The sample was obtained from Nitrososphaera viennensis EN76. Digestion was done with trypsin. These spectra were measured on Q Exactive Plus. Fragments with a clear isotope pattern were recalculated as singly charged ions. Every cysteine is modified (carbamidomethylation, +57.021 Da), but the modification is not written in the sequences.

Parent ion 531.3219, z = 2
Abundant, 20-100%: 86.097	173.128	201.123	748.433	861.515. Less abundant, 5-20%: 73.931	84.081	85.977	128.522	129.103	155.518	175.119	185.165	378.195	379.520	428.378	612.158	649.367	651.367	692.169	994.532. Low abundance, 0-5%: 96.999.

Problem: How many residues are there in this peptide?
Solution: A total of 9 residues.

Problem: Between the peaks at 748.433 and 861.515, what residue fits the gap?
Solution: That is a gap of 113.082, so it matches leucine or isoleucine (L/I) (residue mass 113.084).

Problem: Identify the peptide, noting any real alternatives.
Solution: TVIVFDVLR, probability 0.99

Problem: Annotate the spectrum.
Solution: 173.128 [a2+], 201.123 [b2+], 86.097 [immonium L/I], 748.433 [y6+], 861.515 [y7+], 175.119 [y1+], 649.367 [y5+]

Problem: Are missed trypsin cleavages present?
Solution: Zero.

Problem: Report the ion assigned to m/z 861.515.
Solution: m/z 861.515 represents y7+, namely the last 7 residues (IVFDVLR), charge 1+.

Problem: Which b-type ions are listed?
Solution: b2.

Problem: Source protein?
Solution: Cysteine--tRNA ligase (cysS-2, A0A060HM12), residues 19 to 27.